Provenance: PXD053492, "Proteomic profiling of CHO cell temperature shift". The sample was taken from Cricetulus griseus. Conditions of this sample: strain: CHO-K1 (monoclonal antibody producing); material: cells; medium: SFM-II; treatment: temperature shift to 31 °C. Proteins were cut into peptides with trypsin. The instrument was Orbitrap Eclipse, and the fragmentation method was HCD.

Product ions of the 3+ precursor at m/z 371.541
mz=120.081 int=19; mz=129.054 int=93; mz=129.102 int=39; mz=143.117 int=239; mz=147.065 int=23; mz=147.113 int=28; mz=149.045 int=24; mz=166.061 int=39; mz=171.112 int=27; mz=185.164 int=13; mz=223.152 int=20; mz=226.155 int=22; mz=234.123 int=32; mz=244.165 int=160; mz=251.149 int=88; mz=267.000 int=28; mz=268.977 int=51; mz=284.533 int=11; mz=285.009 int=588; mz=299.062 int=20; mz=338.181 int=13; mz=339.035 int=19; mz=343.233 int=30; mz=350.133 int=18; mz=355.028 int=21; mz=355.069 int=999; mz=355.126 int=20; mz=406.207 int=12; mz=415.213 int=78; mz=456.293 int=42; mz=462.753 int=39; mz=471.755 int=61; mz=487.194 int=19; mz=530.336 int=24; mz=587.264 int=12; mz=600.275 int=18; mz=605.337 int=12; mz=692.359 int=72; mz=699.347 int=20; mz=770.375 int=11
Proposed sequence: GLLHSFDVPK
Confidence in the match: near certain
Formula: C52H81N13O14; Calculated monoisotopic mass: 1111.6026 Da; Explained intensity: 29%; Bonds covered: 6 of 9; Order not shown by the fragments: G1-L2, S5-D7
Peaks accounted for:
  147.113 y1
  244.165 y2
  343.233 y3
  692.359 y6
  415.213 y7^2+
  471.755 y8^2+
  171.112 b2
  770.375 b7
  129.102 y1-18
  226.155 y2-18
  406.207 y7-18^2+
  462.753 y8-18^2+
  143.117 a2
  338.181 internal-LHS
  350.133 internal-SFD
  487.194 internal-HSFD
  120.081 Imm-F